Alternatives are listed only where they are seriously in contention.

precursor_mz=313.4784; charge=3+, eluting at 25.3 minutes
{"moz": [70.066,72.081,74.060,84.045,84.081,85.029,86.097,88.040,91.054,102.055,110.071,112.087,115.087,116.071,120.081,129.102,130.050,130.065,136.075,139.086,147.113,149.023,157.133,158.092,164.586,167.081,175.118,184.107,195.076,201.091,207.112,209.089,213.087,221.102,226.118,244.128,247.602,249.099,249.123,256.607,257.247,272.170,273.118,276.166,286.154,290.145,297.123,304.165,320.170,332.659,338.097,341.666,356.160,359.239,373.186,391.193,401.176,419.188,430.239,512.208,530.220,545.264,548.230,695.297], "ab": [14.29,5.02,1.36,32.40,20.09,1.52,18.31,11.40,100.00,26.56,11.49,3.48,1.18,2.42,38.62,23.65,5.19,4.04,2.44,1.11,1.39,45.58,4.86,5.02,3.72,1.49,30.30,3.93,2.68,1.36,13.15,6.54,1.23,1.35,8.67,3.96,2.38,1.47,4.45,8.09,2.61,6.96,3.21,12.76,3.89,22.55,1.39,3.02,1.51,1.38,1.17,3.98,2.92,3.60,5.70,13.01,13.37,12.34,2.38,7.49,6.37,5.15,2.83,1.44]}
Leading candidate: DKFEEDR
P(correct): 0.99
Not ruled out: none found
Elemental formula: C39H59N11O16
Share of listed intensity explained: 43%
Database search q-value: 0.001
From protein: Acetyl-CoA carboxylase 1 (Acaca, Q5SWU9)
Protein's organism: Mus musculus
Measured neutral mass: 937.413 Da
Stretches of unproven order: D1-K2
Peak identities: 84.05 E-H2O immonium, 84.08 K-NH3 immonium, 88.04 a1+, 102.06 E immonium, 112.09 R-NH3 immonium, 120.08 F immonium, 158.09 y1-NH3+, 175.12 y1+, 201.09 y3-H2O++, 226.12 b2-H2O+, 244.13 b2+, 273.12 y2-NH3+, 290.15 y2+, 373.19 b3-H2O+, 391.19 b3+, 401.18 y3-H2O+, 419.19 y3+, 530.22 y4-H2O+, 548.23 y4+, 695.30 y5+

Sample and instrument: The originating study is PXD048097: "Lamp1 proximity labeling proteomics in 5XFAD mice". In terms of species, the sample is from Mus musculus. Digestion of the proteins employed trypsin. The mass spectrometer used was Q Exactive, with HCD as the fragmentation method.